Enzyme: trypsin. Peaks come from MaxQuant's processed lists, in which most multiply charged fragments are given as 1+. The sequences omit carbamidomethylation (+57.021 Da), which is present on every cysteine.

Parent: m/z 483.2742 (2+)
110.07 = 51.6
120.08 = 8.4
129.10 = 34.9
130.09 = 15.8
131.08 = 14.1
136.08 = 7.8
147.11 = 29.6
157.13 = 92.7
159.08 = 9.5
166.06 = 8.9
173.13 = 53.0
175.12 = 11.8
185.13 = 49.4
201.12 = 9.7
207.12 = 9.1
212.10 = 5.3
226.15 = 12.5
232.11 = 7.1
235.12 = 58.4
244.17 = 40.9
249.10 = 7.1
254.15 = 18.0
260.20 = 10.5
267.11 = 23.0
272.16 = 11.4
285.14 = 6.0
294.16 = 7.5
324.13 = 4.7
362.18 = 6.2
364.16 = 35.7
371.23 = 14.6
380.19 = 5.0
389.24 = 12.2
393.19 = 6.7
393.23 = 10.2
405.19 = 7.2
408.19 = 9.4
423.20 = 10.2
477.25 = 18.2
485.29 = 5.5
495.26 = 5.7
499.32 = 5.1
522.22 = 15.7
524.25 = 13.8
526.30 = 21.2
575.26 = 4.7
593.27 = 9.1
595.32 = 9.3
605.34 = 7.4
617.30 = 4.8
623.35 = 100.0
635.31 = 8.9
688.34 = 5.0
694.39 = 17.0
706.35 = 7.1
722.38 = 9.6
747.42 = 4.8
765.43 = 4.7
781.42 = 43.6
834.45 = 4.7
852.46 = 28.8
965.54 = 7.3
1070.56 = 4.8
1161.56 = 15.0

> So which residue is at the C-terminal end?
Lysine, i.e. K.

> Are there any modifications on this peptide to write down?
No, nothing to report.

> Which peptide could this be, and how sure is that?
- LASAPHELK (confidence 0.99)

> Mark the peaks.
immonium H (110.07), y1-H2O (129.10), y1-NH3 (130.09), int AS-CO (131.08), y1 (147.11), a2 (157.13), int AS (159.08), b2 (185.13), int PH-CO (207.12), int PH (235.12), a3 (244.17), int HE-H2O (249.10), b3-H2O (254.15), y2 (260.20), int HE (267.11), b3 (272.16), int HEL-H2O (362.18), int PHE (364.16), y3-H2O (371.23), int HEL (380.19), y3 (389.24), int SAPH (393.19), int PHEL (477.25), y4 (526.30), y5-H2O (605.34), y5 (623.35), b7-H2O (688.34), y6 (694.39), b7 (706.35), y7 (781.42), y8-H2O (834.45), y8 (852.46), p (965.54)

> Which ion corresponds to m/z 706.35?
The signal at m/z 706.35 is annotated b7: the first 7 residues (LASAPHE), charge 1+.

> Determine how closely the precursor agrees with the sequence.
The theoretical value, m/z 483.2744, yields a relative error of -0.3 ppm.